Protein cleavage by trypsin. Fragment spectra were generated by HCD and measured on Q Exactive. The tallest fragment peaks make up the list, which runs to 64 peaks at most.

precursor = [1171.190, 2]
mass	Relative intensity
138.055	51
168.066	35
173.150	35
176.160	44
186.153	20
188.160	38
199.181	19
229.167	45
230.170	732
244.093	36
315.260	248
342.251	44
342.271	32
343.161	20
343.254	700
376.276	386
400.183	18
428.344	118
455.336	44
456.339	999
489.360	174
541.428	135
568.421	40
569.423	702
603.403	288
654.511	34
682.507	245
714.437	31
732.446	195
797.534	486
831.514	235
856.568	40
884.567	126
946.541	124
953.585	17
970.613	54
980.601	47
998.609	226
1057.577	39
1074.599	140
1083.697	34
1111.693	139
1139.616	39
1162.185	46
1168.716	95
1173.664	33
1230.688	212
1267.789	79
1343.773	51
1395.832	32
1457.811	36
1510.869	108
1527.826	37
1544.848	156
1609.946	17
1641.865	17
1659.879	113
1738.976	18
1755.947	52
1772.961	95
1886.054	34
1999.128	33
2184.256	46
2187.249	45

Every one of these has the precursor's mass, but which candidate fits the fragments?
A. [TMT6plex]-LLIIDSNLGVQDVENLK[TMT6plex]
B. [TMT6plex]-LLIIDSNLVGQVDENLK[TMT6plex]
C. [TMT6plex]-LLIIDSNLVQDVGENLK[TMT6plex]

Chosen: A ([TMT6plex]-LLIIDSNLGVQDVENLK[TMT6plex]).

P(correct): 0.99
Peak identities: y1 376.276, y2 489.360, y3 603.403, y4 732.446, y5 831.514, y6 946.541, y7 1074.599, y8 1173.664, y9 1230.688, y10 1343.773, y11 1457.811, y12 1544.848, y13 1659.879, y14 1772.961, y15 1886.054, y16 1999.128, b1 343.254, b2 456.339, b3 569.423, b4 682.507, b5 797.534, b6 884.567, b7 998.609, b8 1111.693, b9 1168.716, b10 1267.789, b11 1395.832, b12 1510.869, b13 1609.946, b14 1738.976, y4-H2O 714.437, y7-NH3 1057.577, y12-NH3 1527.826, y13-H2O 1641.865, y14-NH3 1755.947, b7-H2O 980.601, a1 315.260, a2 428.344, a3 541.428, a4 654.511, a6 856.568, a7 970.613, a8 1083.697, p-H2O(2+) 1162.185, QD internal 244.093, VQD internal 343.161, GVQD internal 400.183, intact tag 230.170